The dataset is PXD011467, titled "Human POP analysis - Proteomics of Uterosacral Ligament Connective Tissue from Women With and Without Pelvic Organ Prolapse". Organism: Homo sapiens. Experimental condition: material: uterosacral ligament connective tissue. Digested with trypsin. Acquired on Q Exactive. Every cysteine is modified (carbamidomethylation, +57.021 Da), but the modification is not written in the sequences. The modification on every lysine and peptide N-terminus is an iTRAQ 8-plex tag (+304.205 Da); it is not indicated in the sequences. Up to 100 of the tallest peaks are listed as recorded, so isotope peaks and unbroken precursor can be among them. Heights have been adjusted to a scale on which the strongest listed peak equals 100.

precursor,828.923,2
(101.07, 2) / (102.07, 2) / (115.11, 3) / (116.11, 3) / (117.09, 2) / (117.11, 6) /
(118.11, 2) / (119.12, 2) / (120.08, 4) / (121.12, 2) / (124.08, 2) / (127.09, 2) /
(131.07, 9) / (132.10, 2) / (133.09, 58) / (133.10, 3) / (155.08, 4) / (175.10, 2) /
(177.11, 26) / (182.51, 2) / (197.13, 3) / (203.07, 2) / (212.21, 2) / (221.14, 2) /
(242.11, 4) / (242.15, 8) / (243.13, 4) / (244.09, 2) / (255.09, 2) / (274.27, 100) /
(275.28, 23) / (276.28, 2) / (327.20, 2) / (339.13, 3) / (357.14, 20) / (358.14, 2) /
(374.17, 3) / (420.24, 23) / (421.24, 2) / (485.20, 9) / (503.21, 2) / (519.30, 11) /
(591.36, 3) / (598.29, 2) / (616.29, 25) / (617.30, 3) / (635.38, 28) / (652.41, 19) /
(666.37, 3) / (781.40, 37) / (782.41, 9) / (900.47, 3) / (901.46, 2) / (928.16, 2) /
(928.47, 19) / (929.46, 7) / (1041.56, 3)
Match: DVFDFIPGSDQL
Certainty: almost certain, 99%
Modified residues: only the fixed ones; Chemical formula: C69[13C]7H113N16[15N]O24; Calculated mass: 1655.8350 Da; Bond coverage: 7 of 11; Order not fixed by the main ion series: P7-Q11
Identified fragments:
- immonium Q, 101.07
- tag reporter, 115.11
- tag reporter, 116.11
- tag reporter, 117.11
- tag reporter, 118.11
- tag reporter, 119.12
- tag reporter, 121.12
- y1, 132.10
- internal PGS, 242.11
- y2-H2O, 242.15
- y2-NH3, 243.13
- internal PGSD, 357.14
- internal PGSD isotope, 358.14
- b1, 420.24
- b1 isotope, 421.24
- internal PGSDQ, 485.20
- b2, 519.30
- y6-H2O, 598.29
- y6, 616.29
- y6 isotope, 617.30
- b3, 666.37
- b4, 781.40
- b4 isotope, 782.41
- a5, 900.47
- b5, 928.47
- b6, 1041.56